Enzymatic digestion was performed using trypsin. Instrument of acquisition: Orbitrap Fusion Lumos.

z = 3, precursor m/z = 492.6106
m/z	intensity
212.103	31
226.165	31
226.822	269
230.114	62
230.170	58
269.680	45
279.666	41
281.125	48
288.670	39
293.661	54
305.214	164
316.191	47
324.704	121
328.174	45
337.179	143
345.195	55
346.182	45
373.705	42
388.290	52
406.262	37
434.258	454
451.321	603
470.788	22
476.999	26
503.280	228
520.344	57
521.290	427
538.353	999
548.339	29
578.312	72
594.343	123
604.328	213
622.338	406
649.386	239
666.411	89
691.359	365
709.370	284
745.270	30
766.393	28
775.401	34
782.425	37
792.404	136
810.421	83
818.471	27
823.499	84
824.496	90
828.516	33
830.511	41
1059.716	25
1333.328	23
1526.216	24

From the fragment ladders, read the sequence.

The precursor m/z of 492.6106 at charge 3+ translates to a neutral mass of 1474.810 Da.

Reading the y ions from the C-terminus, with water plus a proton (19.018) as the start:
y1 451.321: +432.303 = K(+304.21)
y2 538.353: +87.032 = S
y3 666.411: +128.058 = Q
MH+ - last y ion: 809.41 = residues not identified by this step

b fragments, read from the N-terminus, starting with one proton (1.007):
b1 434.258: +433.251 = E with the terminal +304.21
b2 521.290: +87.032 = S
b3 622.338: +101.048 = T
b4 709.370: +87.032 = S
b5 810.421: +101.051 = T
MH+ minus water minus the last b ion: 647.39 = residues not identified by this step

Record: peptide (tmtpro)-ESTSTQSK(tmtpro), matched; mass 1474.812 Da, calculated.

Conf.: 0.99
Ions assigned:
- 212.10: int TQ-H2O
- 226.17: y1 2+
- 230.11: int TQ
- 269.68: y2 2+
- 305.21: whole tag
- 324.70: y3-H2O 2+
- 406.26: a1
- 434.26: b1
- 451.32: y1
- 503.28: b2-H2O
- 520.34: y2-H2O
- 521.29: b2
- 538.35: y2
- 594.34: a3
- 604.33: b3-H2O
- 622.34: b3
- 649.39: y3-NH3
- 666.41: y3
- 691.36: b4-H2O
- 709.37: b4
- 782.43: a5
- 792.40: b5-H2O
- 810.42: b5